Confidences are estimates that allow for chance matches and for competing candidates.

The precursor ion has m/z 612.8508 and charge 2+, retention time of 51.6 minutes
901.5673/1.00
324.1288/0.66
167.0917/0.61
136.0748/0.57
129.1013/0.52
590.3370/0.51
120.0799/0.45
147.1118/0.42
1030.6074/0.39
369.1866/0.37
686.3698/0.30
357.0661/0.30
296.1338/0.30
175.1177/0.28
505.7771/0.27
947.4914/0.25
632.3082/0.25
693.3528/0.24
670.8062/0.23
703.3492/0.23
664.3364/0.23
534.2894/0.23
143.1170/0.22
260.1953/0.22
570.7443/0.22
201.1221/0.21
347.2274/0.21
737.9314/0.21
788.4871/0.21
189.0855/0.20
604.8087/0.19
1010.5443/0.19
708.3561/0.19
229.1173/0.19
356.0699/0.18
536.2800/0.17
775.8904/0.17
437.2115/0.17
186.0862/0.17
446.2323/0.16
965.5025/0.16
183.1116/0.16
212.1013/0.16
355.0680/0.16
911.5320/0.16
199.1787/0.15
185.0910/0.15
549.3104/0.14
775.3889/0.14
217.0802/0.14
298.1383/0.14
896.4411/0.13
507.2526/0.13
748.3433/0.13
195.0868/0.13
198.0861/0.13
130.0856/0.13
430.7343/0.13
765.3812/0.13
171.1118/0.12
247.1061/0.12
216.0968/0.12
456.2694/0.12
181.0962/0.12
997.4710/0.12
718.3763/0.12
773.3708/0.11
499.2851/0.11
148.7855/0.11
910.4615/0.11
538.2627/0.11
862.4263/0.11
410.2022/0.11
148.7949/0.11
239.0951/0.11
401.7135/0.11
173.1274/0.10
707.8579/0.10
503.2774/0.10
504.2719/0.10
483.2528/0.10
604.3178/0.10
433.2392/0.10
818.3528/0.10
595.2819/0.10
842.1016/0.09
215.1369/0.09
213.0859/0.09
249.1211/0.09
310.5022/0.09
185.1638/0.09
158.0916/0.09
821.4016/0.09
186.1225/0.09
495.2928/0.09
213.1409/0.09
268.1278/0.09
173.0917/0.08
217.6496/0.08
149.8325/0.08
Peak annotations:
* 147.11 = y1
* 260.20 = y2
* 347.23 = y3
* 788.49 = y7
* 901.57 = y8
* 1030.61 = y9
* 324.13 = b2
* 437.21 = b3
* 536.28 = b4
* 664.34 = b5
* 765.38 = b6
* 965.50 = b8
* 483.25 = b8++
* 129.10 = y1-H2O
* 130.09 = y1-NH3
* 430.73 = b7-H2O++
* 947.49 = b8-H2O
* 167.09 = a1
* 296.13 = a2
Sequence: H[Carbamidomethyl]EIVQTLSLK
Match confidence: 45%
Alternatives: [Carbamidomethyl]-HEIVQTLSLK (45%)
The site of the modification is ambiguous.
Source protein: Methanethiol oxidase (SELENBP1, Q13228)
Protein's organism: Homo sapiens
Neutral mass: 1223.687 Da

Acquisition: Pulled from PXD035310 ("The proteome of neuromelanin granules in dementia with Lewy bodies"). Sampled organism(s): Homo sapiens. Cleavage enzyme: trypsin. How were the spectra acquired? On Orbitrap Fusion Lumos, using HCD.